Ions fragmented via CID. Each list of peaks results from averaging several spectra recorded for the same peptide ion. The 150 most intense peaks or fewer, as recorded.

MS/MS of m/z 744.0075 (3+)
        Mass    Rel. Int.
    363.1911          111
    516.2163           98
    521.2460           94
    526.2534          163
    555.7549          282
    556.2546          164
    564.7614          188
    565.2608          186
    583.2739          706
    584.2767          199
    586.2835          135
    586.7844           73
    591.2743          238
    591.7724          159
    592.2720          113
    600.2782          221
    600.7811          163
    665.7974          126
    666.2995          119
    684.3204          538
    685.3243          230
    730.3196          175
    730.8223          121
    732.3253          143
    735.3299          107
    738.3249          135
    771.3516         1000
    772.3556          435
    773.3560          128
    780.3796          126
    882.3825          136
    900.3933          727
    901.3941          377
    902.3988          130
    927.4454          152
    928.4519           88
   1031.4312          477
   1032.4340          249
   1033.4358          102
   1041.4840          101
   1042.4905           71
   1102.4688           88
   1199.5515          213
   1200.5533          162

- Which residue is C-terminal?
  R, arginine.

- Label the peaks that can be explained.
  771.3516 y7
900.3933 y8
583.2739 y5
684.3204 y6
1031.4312 y9
772.3556 y7 M+1
901.3941 y8 M+1
555.7549 b10-H2O++
1032.4340 y9 M+1
591.2743 b11-H2O++
685.3243 y6 M+1
600.2782 b11++
1199.5515 b11
584.2767 y5 M+1
564.7614 b10++
565.2608 b10++ M+1
730.3196 b13++
556.2546 b10-H2O++ M+1
600.7811 b11++ M+1
526.2534 y4
1200.5533 b11 M+1
591.7724 b11-H2O++ M+1
927.4454 b8
882.3825 y8-H2O
738.3249 prec-NH3+++
902.3988 y8 M+2
773.3560 y7 M+2
780.3796 b7
665.7974 b12++
730.8223 b13++ M+1
666.2995 b12++ M+1
592.2720 b11-H2O++ M+2
363.1911 y3
1033.4358 y9 M+2
1041.4840 b9
516.2163 y9++
521.2460 b9++
1102.4688 y10
928.4519 b8 M+1
1042.4905 b9 M+1

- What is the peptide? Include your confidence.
  #1 IETLHN[Deamidated]AFNSAMESTGYTSR (firm, 99%)

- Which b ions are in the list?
  b7, b8, b9, b10, b11, b12 and b13.